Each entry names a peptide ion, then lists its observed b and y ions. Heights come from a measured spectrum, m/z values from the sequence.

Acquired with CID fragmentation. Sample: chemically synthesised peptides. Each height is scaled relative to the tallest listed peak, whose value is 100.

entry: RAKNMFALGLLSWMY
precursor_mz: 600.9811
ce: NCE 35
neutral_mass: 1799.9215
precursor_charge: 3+
peaks:
  - [182.081, 4, "y1"]
  - [228.146, 1, "b2"]
  - [301.166, 1, "b5++"]
  - [313.122, 4, "y2"]
  - [356.240, 1, "b3"]
  - [374.700, 1, "b6++"]
  - [410.218, 1, "b7++"]
  - [466.760, 1, "b8++"]
  - [470.283, 1, "b4"]
  - [495.271, 1, "b9++"]
  - [499.201, 2, "y3"]
  - [551.813, 6, "b10++"]
  - [586.233, 4, "y4"]
  - [608.355, 2, "b11++"]
  - [651.871, 7, "b12++"]
  - [699.317, 2, "y5"]
  - [744.911, 44, "b13++"]
  - [748.392, 1, "b6"]
  - [787.399, 1, "y13++"]
  - [810.431, 100, "b14++"]
  - [819.429, 1, "b7"]
  - [822.917, 1, "y14++"]
  - [869.423, 1, "y7"]
  - [932.513, 1, "b8"]
  - [982.507, 1, "y8"]
  - [989.535, 1, "b9"]
  - [1053.544, 1, "y9"]
  - [1102.619, 1, "b10"]
  - [1215.703, 1, "b11"]

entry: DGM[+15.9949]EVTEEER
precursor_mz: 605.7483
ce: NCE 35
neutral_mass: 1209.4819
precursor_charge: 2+
peaks:
  - [173.056, 1, "b2"]
  - [175.119, 1, "y1"]
  - [304.162, 8, "y2"]
  - [320.091, 8, "b3"]
  - [332.151, 1, "y5++"]
  - [433.204, 15, "y3"]
  - [446.206, 1, "y7++"]
  - [449.134, 14, "b4"]
  - [519.724, 22, "y8++"]
  - [548.202, 48, "b5"]
  - [548.235, 48, "y9++"]
  - [562.247, 23, "y4"]
  - [649.250, 9, "b6"]
  - [663.294, 100, "y5"]
  - [762.363, 27, "y6"]
  - [778.292, 6, "b7"]
  - [891.405, 29, "y7"]
  - [907.335, 6, "b8"]
  - [1036.378, 6, "b9"]
  - [1038.441, 1, "y8"]
  - [1095.462, 1, "y9"]

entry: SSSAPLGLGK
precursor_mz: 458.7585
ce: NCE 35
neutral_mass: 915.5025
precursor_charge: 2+
peaks:
  - [147.113, 9, "y1"]
  - [175.071, 28, "b2"]
  - [204.134, 11, "y2"]
  - [244.166, 12, "y5++"]
  - [262.103, 3, "b3"]
  - [292.692, 12, "y6++"]
  - [317.218, 2, "y3"]
  - [328.211, 1, "y7++"]
  - [333.140, 18, "b4"]
  - [371.727, 12, "y8++"]
  - [374.240, 5, "y4"]
  - [415.243, 4, "y9++"]
  - [430.193, 1, "b5"]
  - [487.324, 2, "y5"]
  - [543.277, 2, "b6"]
  - [584.377, 82, "y6"]
  - [600.299, 1, "b7"]
  - [655.414, 19, "y7"]
  - [713.383, 13, "b8"]
  - [742.446, 100, "y8"]
  - [770.404, 3, "b9"]
  - [829.478, 1, "y9"]

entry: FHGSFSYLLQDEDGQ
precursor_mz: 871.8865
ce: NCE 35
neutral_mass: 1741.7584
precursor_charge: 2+
peaks:
  - [285.135, 1, "b2"]
  - [319.125, 4, "y3"]
  - [342.156, 1, "b3"]
  - [429.188, 2, "b4"]
  - [448.167, 4, "y4"]
  - [470.222, 2, "b8++"]
  - [563.194, 25, "y5"]
  - [576.257, 7, "b5"]
  - [648.306, 2, "b11++"]
  - [663.289, 9, "b6"]
  - [691.253, 43, "y6"]
  - [712.828, 2, "b12++"]
  - [770.341, 14, "b13++"]
  - [798.852, 23, "b14++"]
  - [804.337, 51, "y7"]
  - [826.352, 32, "b7"]
  - [917.421, 27, "y8"]
  - [939.436, 84, "b8"]
  - [1052.520, 100, "b9"]
  - [1080.484, 10, "y9"]
  - [1167.516, 10, "y10"]
  - [1180.579, 76, "b10"]
  - [1295.605, 15, "b11"]
  - [1314.585, 3, "y11"]
  - [1401.617, 1, "y12"]
  - [1424.648, 17, "b12"]
  - [1458.638, 2, "y13"]
  - [1539.675, 9, "b13"]
  - [1595.697, 1, "y14"]
  - [1596.697, 10, "b14"]

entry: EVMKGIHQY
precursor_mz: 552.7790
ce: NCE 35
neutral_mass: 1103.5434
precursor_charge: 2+
peaks:
  - [182.081, 84, "y1"]
  - [229.118, 17, "b2"]
  - [273.141, 1, "b5++"]
  - [309.156, 3, "y5++"]
  - [310.140, 45, "y2"]
  - [360.159, 7, "b3"]
  - [373.203, 13, "y6++"]
  - [398.213, 25, "b7++"]
  - [438.723, 61, "y7++"]
  - [447.199, 55, "y3"]
  - [488.254, 38, "b4"]
  - [488.258, 38, "y8++"]
  - [560.283, 5, "y4"]
  - [617.304, 63, "y5"]
  - [658.359, 25, "b6"]
  - [745.399, 29, "y6"]
  - [795.418, 100, "b7"]
  - [876.440, 55, "y7"]
  - [923.477, 38, "b8"]
  - [975.508, 3, "y8"]

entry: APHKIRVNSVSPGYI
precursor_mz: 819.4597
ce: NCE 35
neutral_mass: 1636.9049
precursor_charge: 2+
peaks:
  - [295.165, 4, "y2"]
  - [306.156, 1, "b3"]
  - [352.187, 1, "y3"]
  - [401.756, 1, "b7++"]
  - [434.251, 1, "b4"]
  - [449.239, 34, "y4"]
  - [458.777, 1, "b8++"]
  - [502.293, 2, "b9++"]
  - [536.271, 25, "y5"]
  - [546.296, 1, "y10++"]
  - [547.335, 2, "b5"]
  - [595.344, 2, "b11++"]
  - [602.838, 1, "y11++"]
  - [635.340, 3, "y6"]
  - [643.870, 1, "b12++"]
  - [666.885, 3, "y12++"]
  - [672.381, 7, "b13++"]
  - [703.436, 4, "b6"]
  - [722.372, 2, "y7"]
  - [735.415, 100, "y13++"]
  - [753.912, 36, "b14++"]
  - [802.505, 9, "b7"]
  - [836.415, 1, "y8"]
  - [916.548, 6, "b8"]
  - [935.483, 3, "y9"]
  - [1003.580, 9, "b9"]
  - [1091.584, 6, "y10"]
  - [1102.648, 39, "b10"]
  - [1189.680, 28, "b11"]
  - [1204.668, 12, "y11"]
  - [1286.733, 1, "b12"]
  - [1332.763, 7, "y12"]
  - [1343.754, 1, "b13"]
  - [1469.822, 1, "y13"]

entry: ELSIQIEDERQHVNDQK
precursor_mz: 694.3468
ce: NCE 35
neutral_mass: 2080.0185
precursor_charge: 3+
peaks:
  - [243.134, 3, "b2"]
  - [275.171, 45, "y2"]
  - [330.166, 2, "b3"]
  - [390.198, 2, "y3"]
  - [443.250, 3, "b4"]
  - [504.241, 7, "y4"]
  - [512.768, 10, "y8++"]
  - [571.309, 1, "b5"]
  - [577.289, 32, "y9++"]
  - [603.310, 8, "y5"]
  - [607.307, 1, "b10++"]
  - [634.803, 17, "y10++"]
  - [671.336, 1, "b11++"]
  - [684.393, 2, "b6"]
  - [699.324, 13, "y11++"]
  - [739.865, 6, "b12++"]
  - [740.369, 6, "y6"]
  - [755.866, 63, "y12++"]
  - [789.400, 4, "b13++"]
  - [813.435, 1, "b7"]
  - [819.895, 77, "y13++"]
  - [846.421, 2, "b14++"]
  - [868.427, 2, "y7"]
  - [876.437, 19, "y14++"]
  - [903.935, 99, "b15++"]
  - [919.953, 100, "y15++"]
  - [928.462, 2, "b8"]
  - [967.964, 8, "b16++"]
  - [1024.528, 1, "y8"]
  - [1153.571, 1, "y9"]
  - [1213.606, 1, "b10"]
  - [1341.664, 1, "b11"]
  - [1478.723, 1, "b12"]

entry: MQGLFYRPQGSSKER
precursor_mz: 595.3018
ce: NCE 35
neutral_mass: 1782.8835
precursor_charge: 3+
peaks:
  - [175.119, 1, "y1"]
  - [260.106, 8, "b2"]
  - [260.148, 8, "y4++"]
  - [304.162, 1, "y2"]
  - [317.128, 4, "b3"]
  - [332.175, 1, "y6++"]
  - [396.204, 1, "y7++"]
  - [430.212, 3, "b4"]
  - [432.257, 1, "y3"]
  - [444.730, 2, "y8++"]
  - [448.726, 1, "b7++"]
  - [497.252, 1, "b8++"]
  - [519.289, 2, "y4"]
  - [522.781, 3, "y9++"]
  - [561.282, 2, "b9++"]
  - [577.280, 12, "b5"]
  - [589.792, 5, "b10++"]
  - [604.313, 10, "y10++"]
  - [606.321, 1, "y5"]
  - [633.308, 1, "b11++"]
  - [663.342, 1, "y6"]
  - [677.847, 40, "y11++"]
  - [734.389, 8, "y12++"]
  - [740.344, 1, "b6"]
  - [762.900, 100, "y13++"]
  - [791.401, 1, "y7"]
  - [805.393, 5, "b14++"]
  - [826.929, 9, "y14++"]
  - [888.453, 2, "y8"]
  - [896.445, 1, "b7"]
  - [993.497, 1, "b8"]
  - [1044.554, 1, "y9"]
  - [1121.556, 1, "b9"]
  - [1178.578, 1, "b10"]

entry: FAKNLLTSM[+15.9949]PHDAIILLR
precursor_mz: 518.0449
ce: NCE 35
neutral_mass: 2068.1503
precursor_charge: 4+
peaks:
  - [174.108, 1, "b3++"]
  - [175.119, 3, "y1"]
  - [201.147, 2, "y3++"]
  - [219.113, 3, "b2"]
  - [231.129, 1, "b4++"]
  - [257.689, 4, "y4++"]
  - [287.671, 2, "b5++"]
  - [288.203, 8, "y2"]
  - [314.231, 2, "y5++"]
  - [317.531, 1, "y8+++"]
  - [344.213, 40, "b6++"]
  - [347.208, 1, "b3"]
  - [349.750, 1, "y6++"]
  - [349.882, 1, "y9+++"]
  - [394.737, 6, "b7++"]
  - [398.894, 2, "y10+++"]
  - [401.287, 20, "y3"]
  - [419.553, 1, "b11+++"]
  - [427.904, 5, "y11+++"]
  - [438.253, 1, "b8++"]
  - [461.587, 24, "y12+++"]
  - [475.793, 41, "y8++"]
  - [481.575, 4, "b13+++"]
  - [499.282, 9, "y13+++"]
  - [514.371, 11, "y4"]
  - [524.319, 14, "y9++"]
  - [536.976, 1, "y14+++"]
  - [560.297, 1, "b10++"]
  - [574.335, 21, "b5"]
  - [574.991, 7, "y15+++"]
  - [597.837, 8, "y10++"]
  - [617.689, 4, "y16+++"]
  - [627.455, 8, "y5"]
  - [632.354, 1, "b17+++"]
  - [641.353, 18, "y11++"]
  - [641.368, 18, "y17+++"]
  - [687.419, 7, "b6"]
  - [691.877, 100, "y12++"]
  - [698.492, 5, "y6"]
  - [721.858, 8, "b13++"]
  - [748.419, 5, "y13++"]
  - [778.401, 13, "b14++"]
  - [788.466, 1, "b7"]
  - [813.519, 5, "y7"]
  - [834.943, 4, "b15++"]
  - [861.982, 1, "y15++"]
  - [875.499, 1, "b8"]
  - [891.485, 1, "b16++"]
  - [948.027, 1, "b17++"]
  - [950.578, 1, "y8"]
  - [961.548, 1, "y17++"]
  - [1022.534, 1, "b9"]
  - [1047.631, 1, "y9"]
  - [1194.666, 1, "y10"]

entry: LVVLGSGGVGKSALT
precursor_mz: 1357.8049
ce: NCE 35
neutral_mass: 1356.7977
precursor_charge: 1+
peaks:
  - [391.219, 1, "y4"]
  - [425.312, 1, "b4"]
  - [482.334, 1, "b5"]
  - [519.314, 3, "y5"]
  - [569.366, 1, "b6"]
  - [576.335, 13, "y6"]
  - [626.387, 2, "b7"]
  - [675.404, 4, "y7"]
  - [683.409, 13, "b8"]
  - [732.425, 6, "y8"]
  - [782.477, 23, "b9"]
  - [789.446, 11, "y9"]
  - [839.499, 10, "b10"]
  - [876.479, 8, "y10"]
  - [933.500, 26, "y11"]
  - [967.594, 13, "b11"]
  - [1046.584, 26, "y12"]
  - [1054.625, 35, "b12"]
  - [1125.663, 43, "b13"]
  - [1145.652, 24, "y13"]
  - [1238.747, 100, "b14"]
  - [1244.721, 2, "y14"]

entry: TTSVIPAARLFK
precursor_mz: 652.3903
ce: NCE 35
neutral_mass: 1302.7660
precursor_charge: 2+
peaks:
  - [203.103, 1, "b2"]
  - [290.135, 1, "b3"]
  - [294.181, 1, "y2"]
  - [353.224, 3, "y6++"]
  - [389.203, 7, "b4"]
  - [401.750, 6, "y7++"]
  - [407.265, 1, "y3"]
  - [449.261, 1, "b9++"]
  - [458.292, 3, "y8++"]
  - [502.287, 6, "b5"]
  - [507.827, 2, "y9++"]
  - [551.343, 13, "y10++"]
  - [563.366, 1, "y4"]
  - [579.338, 1, "b11++"]
  - [599.340, 1, "b6"]
  - [601.866, 1, "y11++"]
  - [634.404, 5, "y5"]
  - [670.377, 1, "b7"]
  - [705.441, 2, "y6"]
  - [741.414, 1, "b8"]
  - [802.493, 100, "y7"]
  - [897.515, 1, "b9"]
  - [915.577, 15, "y8"]
  - [1010.599, 2, "b10"]
  - [1014.646, 2, "y9"]
  - [1101.678, 3, "y10"]
  - [1157.668, 3, "b11"]
  - [1202.726, 1, "y11"]